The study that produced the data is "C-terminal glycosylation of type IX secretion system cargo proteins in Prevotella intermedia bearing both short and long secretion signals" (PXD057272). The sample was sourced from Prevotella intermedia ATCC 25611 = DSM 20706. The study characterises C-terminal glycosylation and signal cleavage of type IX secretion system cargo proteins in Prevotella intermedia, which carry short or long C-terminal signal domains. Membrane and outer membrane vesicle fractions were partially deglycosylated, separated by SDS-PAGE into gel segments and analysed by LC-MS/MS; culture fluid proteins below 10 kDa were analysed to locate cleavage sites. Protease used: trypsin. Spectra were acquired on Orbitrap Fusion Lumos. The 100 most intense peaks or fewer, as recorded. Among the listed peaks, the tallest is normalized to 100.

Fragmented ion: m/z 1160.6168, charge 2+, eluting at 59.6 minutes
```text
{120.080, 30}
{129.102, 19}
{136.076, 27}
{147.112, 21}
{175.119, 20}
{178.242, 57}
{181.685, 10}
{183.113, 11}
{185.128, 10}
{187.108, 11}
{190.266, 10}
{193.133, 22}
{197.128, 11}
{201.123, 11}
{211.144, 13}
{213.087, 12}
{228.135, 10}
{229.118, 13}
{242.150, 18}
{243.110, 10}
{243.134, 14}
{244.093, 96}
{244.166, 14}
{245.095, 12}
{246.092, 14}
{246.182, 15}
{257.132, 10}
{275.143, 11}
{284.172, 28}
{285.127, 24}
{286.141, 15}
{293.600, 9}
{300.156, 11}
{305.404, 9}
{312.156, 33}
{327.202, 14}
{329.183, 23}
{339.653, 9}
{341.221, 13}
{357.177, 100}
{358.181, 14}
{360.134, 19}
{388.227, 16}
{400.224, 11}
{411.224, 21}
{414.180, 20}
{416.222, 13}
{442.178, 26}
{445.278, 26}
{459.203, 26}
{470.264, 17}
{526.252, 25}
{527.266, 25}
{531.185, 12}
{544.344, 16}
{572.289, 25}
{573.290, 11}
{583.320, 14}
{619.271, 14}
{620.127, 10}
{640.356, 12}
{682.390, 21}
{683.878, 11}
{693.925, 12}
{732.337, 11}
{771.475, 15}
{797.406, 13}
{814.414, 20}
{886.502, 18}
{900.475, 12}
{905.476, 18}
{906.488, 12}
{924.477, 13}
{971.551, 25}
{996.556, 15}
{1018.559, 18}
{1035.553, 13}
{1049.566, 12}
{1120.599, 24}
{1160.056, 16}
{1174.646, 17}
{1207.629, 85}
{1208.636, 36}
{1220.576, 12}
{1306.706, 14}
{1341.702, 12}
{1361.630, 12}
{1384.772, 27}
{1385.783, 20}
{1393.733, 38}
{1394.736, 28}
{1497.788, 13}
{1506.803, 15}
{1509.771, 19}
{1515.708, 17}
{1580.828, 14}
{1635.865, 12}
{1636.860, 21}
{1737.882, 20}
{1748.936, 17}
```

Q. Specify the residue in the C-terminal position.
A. It is lysine (K).

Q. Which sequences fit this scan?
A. GGMNVILEISVPDVVDVLADHK (very strong)

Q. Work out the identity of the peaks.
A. 129.102 y1-H2O, 147.112 y1, 246.092 b3, 284.172 y2, 300.156 int(LAD), 312.156 int(VPD), 327.202 int(NVI), 360.134 b4, 411.224 int(VPDV), 442.178 b5-NH3, 459.203 b5, 526.252 int(PDVVD), 572.289 b6, 573.290 b6 13C, 583.320 y5, 682.390 y6, 797.406 y7, 814.414 b8, 1207.629 y11, 1208.636 y11 13C, 1306.706 y12, 1393.733 y13, 1394.736 y13 13C, 1506.803 y14, 1635.865 y15, 1636.860 y15 13C, 1737.882 b17, 1748.936 y16
Likely co-fragmented peptide: DGAIIIGVFNQAAYDNLVAQVK, 2+, precursor 1160.12. Ions: 244.093 b3, 246.182 y2, 357.177 b4, 445.278 y4, 470.264 b5, 544.344 y5, 771.475 y7, 886.502 b9, 1049.566 y9, 1120.599 y10